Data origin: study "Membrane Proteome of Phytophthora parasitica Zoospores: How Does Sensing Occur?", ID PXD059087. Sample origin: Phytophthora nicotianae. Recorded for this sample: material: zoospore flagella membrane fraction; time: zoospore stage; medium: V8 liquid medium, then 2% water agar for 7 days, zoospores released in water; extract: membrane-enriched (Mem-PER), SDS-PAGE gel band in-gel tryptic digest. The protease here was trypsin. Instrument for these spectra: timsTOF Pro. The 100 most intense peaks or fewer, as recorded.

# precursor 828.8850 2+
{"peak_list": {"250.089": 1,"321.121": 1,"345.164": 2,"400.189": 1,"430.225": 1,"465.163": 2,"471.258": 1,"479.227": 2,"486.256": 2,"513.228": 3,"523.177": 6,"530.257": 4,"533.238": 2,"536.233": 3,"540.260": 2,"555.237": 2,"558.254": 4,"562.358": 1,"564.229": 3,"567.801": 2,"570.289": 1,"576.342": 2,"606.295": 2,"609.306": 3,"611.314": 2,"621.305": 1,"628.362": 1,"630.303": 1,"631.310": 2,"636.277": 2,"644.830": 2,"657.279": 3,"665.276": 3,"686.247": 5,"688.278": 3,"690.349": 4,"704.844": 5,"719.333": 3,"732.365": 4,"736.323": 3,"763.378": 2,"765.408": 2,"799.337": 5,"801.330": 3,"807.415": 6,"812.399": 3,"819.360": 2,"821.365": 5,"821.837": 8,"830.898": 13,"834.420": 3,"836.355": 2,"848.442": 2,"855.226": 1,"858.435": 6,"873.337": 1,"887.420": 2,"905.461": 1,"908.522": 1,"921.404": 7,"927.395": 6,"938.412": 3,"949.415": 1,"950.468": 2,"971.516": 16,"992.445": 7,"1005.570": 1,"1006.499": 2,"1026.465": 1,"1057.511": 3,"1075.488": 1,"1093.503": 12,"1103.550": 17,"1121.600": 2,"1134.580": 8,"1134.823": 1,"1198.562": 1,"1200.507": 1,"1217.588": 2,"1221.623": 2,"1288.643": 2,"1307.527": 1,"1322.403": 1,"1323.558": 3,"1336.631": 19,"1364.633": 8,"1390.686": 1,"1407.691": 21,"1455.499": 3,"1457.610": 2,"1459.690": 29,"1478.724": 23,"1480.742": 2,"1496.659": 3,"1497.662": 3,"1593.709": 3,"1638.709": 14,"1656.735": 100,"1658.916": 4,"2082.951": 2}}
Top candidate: KADGSATVQLYSDAAC[Carbamidomethyl] [0.99]
Modified residues: carbamidomethylation on C16
Molecular formula: C68H109N19O27S
Monoisotopic mass: 1655.7461 Da
Error: +5.6 ppm
Matched intensity: 27%
Bonds covered: 12 of 15
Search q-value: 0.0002
Species: Phytophthora nicotianae
Precursor neutral mass: 1655.755 Da
Specificity: one end was not made by the enzyme
Residues whose order the peaks leave open: K1-A2, D3-S5
Fragment matches:
250.089  y2
321.121  y3
486.256  b10^2
513.228  b6-NH3
523.177  y5
530.257  b6
567.801  b11^2
611.314  b12^2
631.310  b7
686.247  y6
799.337  y7
858.435  b9
927.395  y8
971.516  b10
1026.465  y9
1134.580  b11
1198.562  y11
1221.623  b12
1336.631  b13
1390.686  b14-NH3
1407.691  b14
1457.610  y14
1478.724  b15